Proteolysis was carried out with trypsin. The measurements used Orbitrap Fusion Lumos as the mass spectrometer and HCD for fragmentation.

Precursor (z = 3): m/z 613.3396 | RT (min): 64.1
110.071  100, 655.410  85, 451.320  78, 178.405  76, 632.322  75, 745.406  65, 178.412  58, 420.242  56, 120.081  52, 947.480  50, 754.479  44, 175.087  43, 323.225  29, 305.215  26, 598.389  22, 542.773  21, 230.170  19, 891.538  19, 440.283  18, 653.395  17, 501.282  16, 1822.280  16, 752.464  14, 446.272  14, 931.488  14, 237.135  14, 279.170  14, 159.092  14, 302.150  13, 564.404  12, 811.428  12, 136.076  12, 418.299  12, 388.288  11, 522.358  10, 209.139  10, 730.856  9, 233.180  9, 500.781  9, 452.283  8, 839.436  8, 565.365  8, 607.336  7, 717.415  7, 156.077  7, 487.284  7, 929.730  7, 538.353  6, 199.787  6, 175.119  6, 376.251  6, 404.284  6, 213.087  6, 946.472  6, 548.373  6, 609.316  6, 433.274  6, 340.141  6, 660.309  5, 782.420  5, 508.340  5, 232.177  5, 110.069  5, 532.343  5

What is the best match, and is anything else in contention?
[TMTpro]-DPDIW[Oxidation]HVGFK[TMTpro]
Estimated confidence: good

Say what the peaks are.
[(110.071, "immonium H"), (120.081, "immonium F"), (159.092, "immonium W"), (209.139, "int(HV-CO)"), (213.087, "int(PD)"), (237.135, "int(HV)"), (305.215, "cleaved tag"), (340.141, "int(W[Oxidation]H)"), (420.242, "b1"), (446.272, "y5++"), (451.320, "y1"), (542.773, "b6++"), (598.389, "y2"), (607.336, "precursor-H2O+++"), (632.322, "b3"), (655.410, "y3"), (717.415, "a4"), (745.406, "b4"), (754.479, "y4"), (891.538, "y5"), (947.480, "b5")]

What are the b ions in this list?
b1, b3, b4, b5 and b6.